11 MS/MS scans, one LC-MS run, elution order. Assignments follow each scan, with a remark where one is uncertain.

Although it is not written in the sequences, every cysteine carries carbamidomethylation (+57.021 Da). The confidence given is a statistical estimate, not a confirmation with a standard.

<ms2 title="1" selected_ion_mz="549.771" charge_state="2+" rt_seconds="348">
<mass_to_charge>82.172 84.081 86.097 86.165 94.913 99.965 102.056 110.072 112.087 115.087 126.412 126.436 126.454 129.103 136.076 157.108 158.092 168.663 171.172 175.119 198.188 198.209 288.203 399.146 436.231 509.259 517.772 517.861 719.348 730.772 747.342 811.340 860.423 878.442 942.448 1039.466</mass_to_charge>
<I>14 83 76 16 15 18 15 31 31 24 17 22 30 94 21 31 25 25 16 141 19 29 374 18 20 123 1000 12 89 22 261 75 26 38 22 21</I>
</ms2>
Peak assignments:
* 175.119 = y1
* 288.203 = y2
* 942.448 = y8
* 811.340 = b7
* 157.108 = y1-H2O
* 158.092 = y1-NH3
* 878.442 = y8-CH4SO
* 747.342 = b7-CH4SO
* 860.423 = b8-CH4SO
* 517.772 = prec-CH4SO^2
* 86.097 = imm(L/I)
* 102.056 = imm(E)
* 112.087 = imm(R-NH3)
* 136.076 = imm(Y)
Best hit: RGYSM(ox)AEIR
How sure: 45%
Next best: another sequence or form (prob. 55%)

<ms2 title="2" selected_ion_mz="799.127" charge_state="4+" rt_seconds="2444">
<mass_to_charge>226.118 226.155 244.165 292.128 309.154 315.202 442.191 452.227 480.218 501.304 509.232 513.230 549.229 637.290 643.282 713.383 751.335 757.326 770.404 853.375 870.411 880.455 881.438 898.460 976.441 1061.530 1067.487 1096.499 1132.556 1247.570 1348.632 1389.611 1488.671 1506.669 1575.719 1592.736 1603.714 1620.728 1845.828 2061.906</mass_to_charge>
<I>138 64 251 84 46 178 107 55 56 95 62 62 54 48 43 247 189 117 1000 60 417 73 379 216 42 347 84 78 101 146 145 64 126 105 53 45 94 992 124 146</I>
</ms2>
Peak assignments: none
Best hit: unassigned
A peptide near this m/z would explain some peaks: IDNHYNIPEHSSVNPQTNAYQGPDSVAPK/4 at m/z 798.88, with y2 244.165, y3 315.202, b4 480.218, y5 501.304, b5 643.282, y7 713.383, b6 757.326, y8 770.404, b7 870.411, y9 898.460, y10 1061.530, b9 1096.499, y11 1132.556

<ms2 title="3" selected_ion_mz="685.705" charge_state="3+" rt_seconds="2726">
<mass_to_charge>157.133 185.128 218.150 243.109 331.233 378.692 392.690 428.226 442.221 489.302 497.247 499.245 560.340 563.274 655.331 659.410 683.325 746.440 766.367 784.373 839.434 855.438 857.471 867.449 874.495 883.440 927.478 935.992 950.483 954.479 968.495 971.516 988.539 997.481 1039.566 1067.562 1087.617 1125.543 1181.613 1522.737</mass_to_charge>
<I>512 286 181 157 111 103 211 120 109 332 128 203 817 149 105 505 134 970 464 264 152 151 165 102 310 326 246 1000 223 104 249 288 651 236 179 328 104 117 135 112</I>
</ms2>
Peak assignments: none
Best hit: not identified

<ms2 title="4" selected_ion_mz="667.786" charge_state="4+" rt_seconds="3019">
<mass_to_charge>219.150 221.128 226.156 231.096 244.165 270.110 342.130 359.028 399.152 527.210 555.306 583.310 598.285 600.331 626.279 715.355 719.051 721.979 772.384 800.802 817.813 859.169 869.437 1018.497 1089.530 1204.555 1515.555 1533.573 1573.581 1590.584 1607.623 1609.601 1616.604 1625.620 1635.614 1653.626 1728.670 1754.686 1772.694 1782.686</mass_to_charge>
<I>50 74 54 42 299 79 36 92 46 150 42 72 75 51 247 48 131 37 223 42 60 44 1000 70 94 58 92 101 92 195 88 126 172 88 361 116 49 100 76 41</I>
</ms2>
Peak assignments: none
Best hit: unidentified

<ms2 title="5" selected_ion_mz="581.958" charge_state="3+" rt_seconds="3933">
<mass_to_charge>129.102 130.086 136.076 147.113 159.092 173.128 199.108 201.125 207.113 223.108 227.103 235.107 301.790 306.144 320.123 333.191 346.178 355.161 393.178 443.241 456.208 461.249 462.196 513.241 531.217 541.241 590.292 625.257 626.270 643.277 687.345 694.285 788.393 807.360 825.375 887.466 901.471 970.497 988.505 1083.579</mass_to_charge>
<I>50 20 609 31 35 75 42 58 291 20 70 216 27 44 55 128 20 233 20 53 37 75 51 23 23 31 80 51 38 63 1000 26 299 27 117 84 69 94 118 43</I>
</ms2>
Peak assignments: none
Best hit: unidentified

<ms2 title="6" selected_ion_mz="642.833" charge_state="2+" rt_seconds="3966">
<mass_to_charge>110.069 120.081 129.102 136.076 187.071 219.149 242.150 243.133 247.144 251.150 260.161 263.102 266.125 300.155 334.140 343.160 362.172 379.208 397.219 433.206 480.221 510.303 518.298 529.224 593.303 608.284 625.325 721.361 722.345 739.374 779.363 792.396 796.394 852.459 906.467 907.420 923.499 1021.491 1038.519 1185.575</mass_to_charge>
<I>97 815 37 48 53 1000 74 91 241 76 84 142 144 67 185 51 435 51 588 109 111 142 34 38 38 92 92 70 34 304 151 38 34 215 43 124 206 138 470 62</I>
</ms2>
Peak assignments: none
Best hit: unknown

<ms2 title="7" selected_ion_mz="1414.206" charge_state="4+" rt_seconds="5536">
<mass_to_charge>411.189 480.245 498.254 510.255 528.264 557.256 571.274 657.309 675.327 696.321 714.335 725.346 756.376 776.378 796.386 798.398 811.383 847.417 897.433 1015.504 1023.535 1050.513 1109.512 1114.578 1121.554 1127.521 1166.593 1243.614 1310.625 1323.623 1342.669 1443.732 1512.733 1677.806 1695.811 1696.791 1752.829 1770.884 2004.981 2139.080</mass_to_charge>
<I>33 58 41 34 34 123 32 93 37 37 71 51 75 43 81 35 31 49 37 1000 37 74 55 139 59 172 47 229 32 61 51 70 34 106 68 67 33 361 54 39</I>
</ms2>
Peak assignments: none
Best hit: no peptide assigned

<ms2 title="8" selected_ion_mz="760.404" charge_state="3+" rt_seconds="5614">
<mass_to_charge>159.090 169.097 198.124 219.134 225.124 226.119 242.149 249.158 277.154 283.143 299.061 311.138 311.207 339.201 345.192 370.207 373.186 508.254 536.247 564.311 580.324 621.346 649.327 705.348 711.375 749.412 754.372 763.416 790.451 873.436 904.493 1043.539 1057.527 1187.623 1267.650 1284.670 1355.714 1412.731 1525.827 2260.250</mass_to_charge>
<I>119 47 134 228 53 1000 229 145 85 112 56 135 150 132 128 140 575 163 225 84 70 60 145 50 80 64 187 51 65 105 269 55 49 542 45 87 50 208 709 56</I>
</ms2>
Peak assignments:
* 1267.650 = y10
* 904.493 = y15^2
* 711.375 = b7-H2O
* 159.090 = imm(W)
Best hit: VDGISEKLVAQVAEWIQHEK
How sure: 30%
Next best: another sequence or form (prob. 70%)

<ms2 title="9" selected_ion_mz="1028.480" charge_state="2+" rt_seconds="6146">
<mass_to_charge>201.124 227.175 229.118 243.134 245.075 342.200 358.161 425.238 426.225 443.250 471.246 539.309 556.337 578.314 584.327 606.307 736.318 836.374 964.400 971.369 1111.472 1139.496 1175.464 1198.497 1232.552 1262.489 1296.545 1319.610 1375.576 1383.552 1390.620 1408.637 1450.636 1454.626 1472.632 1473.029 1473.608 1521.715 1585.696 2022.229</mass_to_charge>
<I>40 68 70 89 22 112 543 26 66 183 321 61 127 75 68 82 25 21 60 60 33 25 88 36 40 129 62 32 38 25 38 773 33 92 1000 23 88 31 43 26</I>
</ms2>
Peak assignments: none
Best hit: no reliable match

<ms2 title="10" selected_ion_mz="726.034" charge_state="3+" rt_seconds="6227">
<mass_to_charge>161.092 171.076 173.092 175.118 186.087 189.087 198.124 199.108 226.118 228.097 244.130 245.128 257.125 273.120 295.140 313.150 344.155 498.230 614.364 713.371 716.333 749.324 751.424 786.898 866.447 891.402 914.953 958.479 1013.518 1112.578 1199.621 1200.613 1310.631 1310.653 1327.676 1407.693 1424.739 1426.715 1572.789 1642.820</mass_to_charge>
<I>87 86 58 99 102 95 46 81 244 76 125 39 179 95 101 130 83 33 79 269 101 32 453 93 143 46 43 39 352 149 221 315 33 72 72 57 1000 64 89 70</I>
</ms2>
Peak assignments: none
Best hit: none found

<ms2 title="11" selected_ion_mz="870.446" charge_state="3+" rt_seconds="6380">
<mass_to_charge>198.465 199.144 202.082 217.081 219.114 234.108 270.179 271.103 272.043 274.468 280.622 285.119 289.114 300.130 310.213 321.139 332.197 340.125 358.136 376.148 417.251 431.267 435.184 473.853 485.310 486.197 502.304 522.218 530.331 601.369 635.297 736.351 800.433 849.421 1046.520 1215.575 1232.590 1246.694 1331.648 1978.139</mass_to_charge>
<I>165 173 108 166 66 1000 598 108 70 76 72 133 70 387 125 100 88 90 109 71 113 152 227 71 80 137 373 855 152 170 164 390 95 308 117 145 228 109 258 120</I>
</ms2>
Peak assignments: none
Best hit: no reliable match

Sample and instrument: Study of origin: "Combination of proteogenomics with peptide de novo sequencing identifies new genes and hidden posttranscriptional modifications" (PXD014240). The sample derives from Sordaria macrospora. Recorded for this sample: strain: R19027 (wild type); genotype: wild type; genome: PRJNA391581; material: mycelium; time: 7 days; medium: BMM liquid medium; method: trypsin digestion, pH 8. Enzymatic digestion was performed using trypsin.